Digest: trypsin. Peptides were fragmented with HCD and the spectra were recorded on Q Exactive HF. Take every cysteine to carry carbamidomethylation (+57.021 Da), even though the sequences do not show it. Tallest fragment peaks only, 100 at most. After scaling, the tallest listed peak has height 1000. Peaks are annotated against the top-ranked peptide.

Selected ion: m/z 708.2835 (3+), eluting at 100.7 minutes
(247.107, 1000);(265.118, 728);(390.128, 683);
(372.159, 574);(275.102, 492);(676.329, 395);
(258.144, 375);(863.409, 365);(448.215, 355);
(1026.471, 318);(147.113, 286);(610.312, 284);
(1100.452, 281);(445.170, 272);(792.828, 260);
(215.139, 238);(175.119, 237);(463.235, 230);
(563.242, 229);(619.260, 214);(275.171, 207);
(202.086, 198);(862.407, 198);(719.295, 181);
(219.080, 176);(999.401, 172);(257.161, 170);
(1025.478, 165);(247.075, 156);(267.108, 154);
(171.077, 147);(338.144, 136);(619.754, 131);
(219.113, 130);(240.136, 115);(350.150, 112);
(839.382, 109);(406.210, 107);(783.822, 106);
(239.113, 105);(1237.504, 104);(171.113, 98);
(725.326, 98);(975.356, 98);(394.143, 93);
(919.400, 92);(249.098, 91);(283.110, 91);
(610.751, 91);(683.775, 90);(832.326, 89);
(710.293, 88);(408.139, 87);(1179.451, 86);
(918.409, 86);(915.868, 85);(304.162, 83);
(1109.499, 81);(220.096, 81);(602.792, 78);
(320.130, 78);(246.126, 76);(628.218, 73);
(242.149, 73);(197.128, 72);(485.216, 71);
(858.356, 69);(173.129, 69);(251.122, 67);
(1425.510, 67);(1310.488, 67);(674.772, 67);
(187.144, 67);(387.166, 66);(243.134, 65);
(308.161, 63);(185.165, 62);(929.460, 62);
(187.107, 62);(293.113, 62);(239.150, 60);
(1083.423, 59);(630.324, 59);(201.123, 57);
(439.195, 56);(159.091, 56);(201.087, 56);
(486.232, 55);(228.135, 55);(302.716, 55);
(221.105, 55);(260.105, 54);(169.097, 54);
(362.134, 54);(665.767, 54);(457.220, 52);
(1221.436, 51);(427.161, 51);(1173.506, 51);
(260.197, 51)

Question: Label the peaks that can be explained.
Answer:
- 265.118: a2
- 390.128: b3-H2O
- 275.102: b2-H2O
- 258.144: y2-NH3
- 147.113: y1
- 610.312: y5
- 1100.452: y9
- 792.828: y13 2+
- 463.235: y4
- 619.260: y10 2+
- 275.171: y2
- 719.295: y12 2+
- 999.401: y8
- 257.161: y2-H2O
- 338.144: int AEH
- 350.150: int MFA
- 839.382: y7
- 406.210: y3
- 783.822: y13-H2O 2+
- 1237.504: y10
- 725.326: y6
- 394.143: int DMF
- 610.751: y10-NH3 2+
- 683.775: y11 2+
- 710.293: y12-H2O 2+
- 408.139: b3
- 915.868: y15 2+
- 485.216: int FAEH
- 858.356: y14 2+
- 674.772: y11-H2O 2+
- 293.113: b2
- 1083.423: y9-NH3
- 439.195: int AEHT

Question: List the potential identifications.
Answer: EYDMFAEHTCNDFGMQK (0.99)

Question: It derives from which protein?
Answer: Propionyl-CoA carboxylase beta chain, mitochondrial (pccb-1, Q20676, Caenorhabditis elegans), residues 79 to 95.